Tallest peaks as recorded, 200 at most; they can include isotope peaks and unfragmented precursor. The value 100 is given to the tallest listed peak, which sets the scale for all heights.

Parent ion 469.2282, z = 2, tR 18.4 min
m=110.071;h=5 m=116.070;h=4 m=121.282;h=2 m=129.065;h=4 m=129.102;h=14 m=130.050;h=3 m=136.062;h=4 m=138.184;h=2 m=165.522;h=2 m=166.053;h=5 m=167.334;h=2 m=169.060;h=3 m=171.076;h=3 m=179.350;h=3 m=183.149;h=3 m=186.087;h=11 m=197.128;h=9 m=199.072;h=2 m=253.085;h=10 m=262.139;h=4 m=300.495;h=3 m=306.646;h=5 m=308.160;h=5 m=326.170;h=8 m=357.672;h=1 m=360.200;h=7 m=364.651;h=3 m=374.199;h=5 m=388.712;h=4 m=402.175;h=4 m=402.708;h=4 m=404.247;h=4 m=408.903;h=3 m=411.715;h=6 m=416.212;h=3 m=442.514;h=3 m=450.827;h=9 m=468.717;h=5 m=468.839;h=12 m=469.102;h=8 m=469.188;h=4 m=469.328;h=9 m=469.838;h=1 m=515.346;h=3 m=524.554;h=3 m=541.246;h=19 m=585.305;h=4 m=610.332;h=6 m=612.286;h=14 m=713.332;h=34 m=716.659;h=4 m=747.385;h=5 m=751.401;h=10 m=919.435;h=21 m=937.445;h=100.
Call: [-17.0265]-QITAGRHGD
Confidence: secure, 99%
Mods: cyclisation to pyroglutamate on the N-terminus; Calculated mass: 936.4413 Da; Mass error: +0.5 ppm; Share of listed intensity explained: 50%; Backbone bonds with an ion: 6 of 8; Observed mass: 936.442 Da; Order not shown by the fragments: Q1-I2, G5-R6
Peak assignments: 110.071 -> immonium H, 197.128 -> a_2, 306.646 -> y_6^2, 308.160 -> b_3-18, 326.170 -> b_3, 374.199 -> b_7^2, 402.708 -> b_8^2, 541.246 -> y_5, 610.332 -> b_6, 612.286 -> y_6, 713.332 -> y_7, 747.385 -> b_7, 937.445 -> precursor

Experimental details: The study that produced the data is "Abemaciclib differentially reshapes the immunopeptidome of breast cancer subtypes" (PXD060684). The biological material was derived from Homo sapiens. The sample: strain: CAMA-1; material: cell line; health: breast adenocarcinoma (HR+); treatment: abemaciclib. Was there a digestion step? No, the peptides were measured without protease treatment. Spectra were acquired on LTQ FT.